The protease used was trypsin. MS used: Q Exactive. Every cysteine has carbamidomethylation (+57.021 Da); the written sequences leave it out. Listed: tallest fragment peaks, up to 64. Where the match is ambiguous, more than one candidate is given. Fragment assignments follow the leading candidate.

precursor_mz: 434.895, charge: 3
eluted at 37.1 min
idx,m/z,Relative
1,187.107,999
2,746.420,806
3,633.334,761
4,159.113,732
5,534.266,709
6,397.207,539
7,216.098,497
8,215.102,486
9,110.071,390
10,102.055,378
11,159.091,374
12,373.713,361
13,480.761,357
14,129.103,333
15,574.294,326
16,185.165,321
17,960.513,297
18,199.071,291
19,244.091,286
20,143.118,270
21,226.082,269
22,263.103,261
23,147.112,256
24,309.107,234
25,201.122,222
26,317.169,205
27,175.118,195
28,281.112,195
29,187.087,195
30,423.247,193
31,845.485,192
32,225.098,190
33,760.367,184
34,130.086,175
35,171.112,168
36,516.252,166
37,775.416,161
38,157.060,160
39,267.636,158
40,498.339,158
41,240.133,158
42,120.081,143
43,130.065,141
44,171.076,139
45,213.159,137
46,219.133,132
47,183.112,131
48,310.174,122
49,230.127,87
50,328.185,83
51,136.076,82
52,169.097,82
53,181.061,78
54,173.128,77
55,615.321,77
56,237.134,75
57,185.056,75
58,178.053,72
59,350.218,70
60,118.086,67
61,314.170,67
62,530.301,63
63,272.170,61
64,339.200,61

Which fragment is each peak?
147.112 [y(1) +K], 310.174 [y(2) +Y], 397.207 [y(3) +S], 534.266 [y(4) +H], 267.636 [y(4)(2+)], 633.334 [y(5) +V], 317.169 [y(5)(2+)], 746.420 [y(6) +I], 373.713 [y(6)(2+)], 845.485 [y(7) +V], 423.247 [y(7)(2+)], 960.513 [y(8) +D], 480.761 [y(8)(2+)], 244.091 [b(2) +NE], 129.103 [y(1)-H2O], 130.086 [y(1)-NH3], 516.252 [y(4)-H2O], 615.321 [y(5)-H2O], 226.082 [b(2)-H2O], 216.098 [a(2)], 185.165 [VI-CO internal], 187.107 [VD-CO internal], 213.159 [VI internal], 215.102 [VD internal], 225.098 [HS internal], 237.134 [VH internal], 314.170 [VDV internal], 328.185 [DVI internal], 350.218 [IVH internal], 102.055 [immonium E], 110.071 [immonium H], 136.076 [immonium Y]

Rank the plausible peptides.
NEVDVIVHSYK
Assignment confidence: 99%

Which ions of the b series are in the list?
b2.

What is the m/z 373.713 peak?
It is y(6)(2+) at m/z 373.713: the last 6 residues (IVHSYK), charge 2+.